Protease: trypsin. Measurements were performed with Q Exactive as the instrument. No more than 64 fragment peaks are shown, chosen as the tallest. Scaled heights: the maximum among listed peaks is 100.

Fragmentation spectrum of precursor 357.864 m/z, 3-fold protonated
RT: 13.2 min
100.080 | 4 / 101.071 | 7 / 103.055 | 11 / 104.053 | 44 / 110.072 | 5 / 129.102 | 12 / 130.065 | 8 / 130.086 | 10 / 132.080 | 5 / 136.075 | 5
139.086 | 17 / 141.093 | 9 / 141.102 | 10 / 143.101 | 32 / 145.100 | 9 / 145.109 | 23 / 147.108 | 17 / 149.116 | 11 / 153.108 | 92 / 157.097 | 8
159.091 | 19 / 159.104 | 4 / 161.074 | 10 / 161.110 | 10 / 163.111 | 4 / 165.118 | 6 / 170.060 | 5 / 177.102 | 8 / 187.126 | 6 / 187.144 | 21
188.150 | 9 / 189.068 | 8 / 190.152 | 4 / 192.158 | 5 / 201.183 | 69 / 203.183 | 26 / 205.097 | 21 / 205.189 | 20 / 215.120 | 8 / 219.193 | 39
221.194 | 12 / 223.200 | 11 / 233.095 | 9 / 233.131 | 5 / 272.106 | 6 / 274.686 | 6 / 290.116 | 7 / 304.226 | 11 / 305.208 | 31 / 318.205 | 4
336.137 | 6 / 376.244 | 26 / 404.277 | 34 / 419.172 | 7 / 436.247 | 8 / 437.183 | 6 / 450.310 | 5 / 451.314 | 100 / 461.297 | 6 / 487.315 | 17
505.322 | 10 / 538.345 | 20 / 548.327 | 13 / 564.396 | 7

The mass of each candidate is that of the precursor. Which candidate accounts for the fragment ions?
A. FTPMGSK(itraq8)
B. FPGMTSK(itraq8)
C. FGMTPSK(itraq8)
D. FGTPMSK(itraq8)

Chosen: C (FGMTPSK(itraq8)). Matched b and y ions by option: 2 for A, 2 for B, 6 for C and 3 for D.

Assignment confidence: very strong, 98%
Annotation: imm. M (104.053), a2 (177.102), b2 (205.097), int. GMT-H2O (272.106), int. GMT (290.116), y3++ (318.205), b3 (336.137), b4-H2O (419.172), b4 (437.183), y1 (451.314), y2 (538.345)